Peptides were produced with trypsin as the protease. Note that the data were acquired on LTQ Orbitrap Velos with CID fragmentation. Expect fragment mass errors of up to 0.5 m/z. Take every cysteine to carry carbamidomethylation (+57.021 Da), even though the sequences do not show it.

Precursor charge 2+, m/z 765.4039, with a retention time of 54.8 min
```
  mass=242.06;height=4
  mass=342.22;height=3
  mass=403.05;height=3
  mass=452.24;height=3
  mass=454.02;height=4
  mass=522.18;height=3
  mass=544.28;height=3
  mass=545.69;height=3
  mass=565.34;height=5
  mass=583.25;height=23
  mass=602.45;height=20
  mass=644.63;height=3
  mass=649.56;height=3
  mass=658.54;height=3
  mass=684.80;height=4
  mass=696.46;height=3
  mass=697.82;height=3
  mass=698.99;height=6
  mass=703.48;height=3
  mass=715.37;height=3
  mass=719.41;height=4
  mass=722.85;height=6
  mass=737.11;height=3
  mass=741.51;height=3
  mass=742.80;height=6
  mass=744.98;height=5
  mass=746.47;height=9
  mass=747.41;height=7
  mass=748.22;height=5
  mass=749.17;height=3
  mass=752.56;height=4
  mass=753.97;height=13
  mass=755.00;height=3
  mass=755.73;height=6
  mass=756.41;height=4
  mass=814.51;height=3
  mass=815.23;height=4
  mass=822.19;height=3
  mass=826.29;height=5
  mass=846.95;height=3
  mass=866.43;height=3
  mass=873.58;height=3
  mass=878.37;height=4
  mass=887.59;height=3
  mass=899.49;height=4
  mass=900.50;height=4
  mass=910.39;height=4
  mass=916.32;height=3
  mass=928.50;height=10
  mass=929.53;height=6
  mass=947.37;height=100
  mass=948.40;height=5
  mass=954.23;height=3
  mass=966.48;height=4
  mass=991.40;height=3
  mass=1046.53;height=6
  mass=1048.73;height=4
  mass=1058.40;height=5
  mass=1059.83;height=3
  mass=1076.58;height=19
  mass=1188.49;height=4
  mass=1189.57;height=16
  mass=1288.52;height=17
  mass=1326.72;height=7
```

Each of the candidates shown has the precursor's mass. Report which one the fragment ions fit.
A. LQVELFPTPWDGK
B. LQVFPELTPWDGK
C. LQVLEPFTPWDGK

Candidate C.

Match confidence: almost certain, 99%
Assignments: {"y5": 602.45, "y8": 947.37, "y9": 1076.58, "y10": 1189.57, "y11": 1288.52, "b2": 242.06, "b5": 583.25, "b8": 928.50, "b11": 1326.72, "y9-H2O": 1058.40, "b5-H2O": 565.34, "b8-H2O": 910.39, "y8 13C": 948.40}